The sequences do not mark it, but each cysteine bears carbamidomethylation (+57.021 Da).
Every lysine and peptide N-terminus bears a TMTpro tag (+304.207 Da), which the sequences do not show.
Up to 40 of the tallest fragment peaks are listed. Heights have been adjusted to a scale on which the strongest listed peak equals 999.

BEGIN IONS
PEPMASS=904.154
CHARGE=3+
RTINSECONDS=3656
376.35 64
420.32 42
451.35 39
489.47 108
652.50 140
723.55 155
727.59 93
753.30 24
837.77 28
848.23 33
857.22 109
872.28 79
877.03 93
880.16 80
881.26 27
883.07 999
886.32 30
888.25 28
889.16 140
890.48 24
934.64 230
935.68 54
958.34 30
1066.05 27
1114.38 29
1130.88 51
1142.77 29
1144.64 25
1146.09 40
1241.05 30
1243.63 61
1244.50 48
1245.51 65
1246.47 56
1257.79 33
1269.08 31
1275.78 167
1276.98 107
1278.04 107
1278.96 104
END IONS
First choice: DM[+15.9949]GYGNWISKPQEEK
Reliability: confident, 99%
Modifications: oxidation on M2
Chemical formula: C102[13C]21H191N23[15N]6O36S
Share of listed intensity explained: 27%
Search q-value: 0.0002
Species: Homo sapiens
Measured neutral mass: 2709.440 Da
Matched peaks:
934.64: y_5
889.16: b_10++
877.03: y_9++
727.59: y_7++
880.16: b_10-H2O++
935.68: y_5 iso1
1130.88: b_14++
420.32: b_1
1146.09: y_14++
451.35: y_1
1257.79: b_8
958.34: b_6
1066.05: b_13++
1144.64: b_7

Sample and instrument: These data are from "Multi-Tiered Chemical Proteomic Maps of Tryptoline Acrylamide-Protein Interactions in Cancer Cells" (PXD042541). Taxonomy: Homo sapiens. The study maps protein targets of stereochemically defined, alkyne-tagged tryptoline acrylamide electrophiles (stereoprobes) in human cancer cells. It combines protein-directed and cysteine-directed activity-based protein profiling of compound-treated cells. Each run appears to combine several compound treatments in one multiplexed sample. Human cancer cells treated with alkynylated stereoprobes; labelled proteins enriched and analysed by multiplexed chemoproteomic LC-MS/MS on Orbitrap Fusion/Eclipse. Recorded for this sample: strain: Ramos; material: cells. Protease for the digest: trypsin. MS2 fragmentation method: CID. The fragment scans are low resolution (about ±0.5 m/z).